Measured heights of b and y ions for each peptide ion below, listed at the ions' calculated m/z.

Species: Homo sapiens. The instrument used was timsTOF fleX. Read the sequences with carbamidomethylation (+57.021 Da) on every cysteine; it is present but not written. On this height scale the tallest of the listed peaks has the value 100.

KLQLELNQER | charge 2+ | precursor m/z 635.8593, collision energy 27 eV
546.263 91 y4
659.347 42 y5
788.390 84 y6
901.474 12 y7
1029.532 50 y8
1096.600 100 b9
1142.616 53 y9

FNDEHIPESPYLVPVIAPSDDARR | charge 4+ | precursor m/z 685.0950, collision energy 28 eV
444.220 59 y8++
500.762 17 y9++
535.233 67 b9++
550.296 58 y10++
583.759 67 b10++
598.823 100 y11++
643.247 12 b5
648.357 51 y12++
665.291 41 b11++
704.899 46 y13++
721.833 55 b12++
756.331 26 b6
771.367 33 b13++
786.431 47 y14++
816.396 13 y7
834.957 16 y15++
982.427 27 b8
1069.458 37 b9
1329.575 24 b11
1442.659 26 b12
1541.727 29 b13

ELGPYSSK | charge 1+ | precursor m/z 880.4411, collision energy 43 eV
321.177 71 y3
581.293 100 y5
638.314 83 y6
647.304 72 b6
734.336 59 b7
751.398 99 y7

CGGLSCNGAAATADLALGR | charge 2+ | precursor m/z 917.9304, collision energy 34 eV
275.081 100 b3
388.165 73 b4
475.197 10 b5
644.373 71 y6
749.271 61 b7
887.495 88 y9
948.366 33 b10
958.532 61 y10
1086.590 42 y12
1120.451 51 b12
1360.664 71 y14
1447.696 43 y15
1674.823 10 y18

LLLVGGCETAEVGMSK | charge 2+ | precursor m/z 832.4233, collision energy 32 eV
439.328 42 b4
496.349 89 b5
822.403 72 y8
1111.476 31 y10
1143.571 54 b11
1168.497 100 y11
1225.519 51 y12

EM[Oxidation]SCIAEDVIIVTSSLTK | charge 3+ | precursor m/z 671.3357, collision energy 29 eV
361.245 25 y3
448.277 14 y4
481.300 99 y9++
524.148 31 b4
535.309 50 y5
636.356 43 y6
637.232 36 b5
652.869 51 y12++
708.269 27 b6
735.425 100 y7
837.312 39 b7
848.509 95 y8
952.339 50 b8
961.593 35 y9
1051.407 62 b9
1060.661 14 y10
1164.491 40 b10
1175.688 23 y11
1277.575 28 b11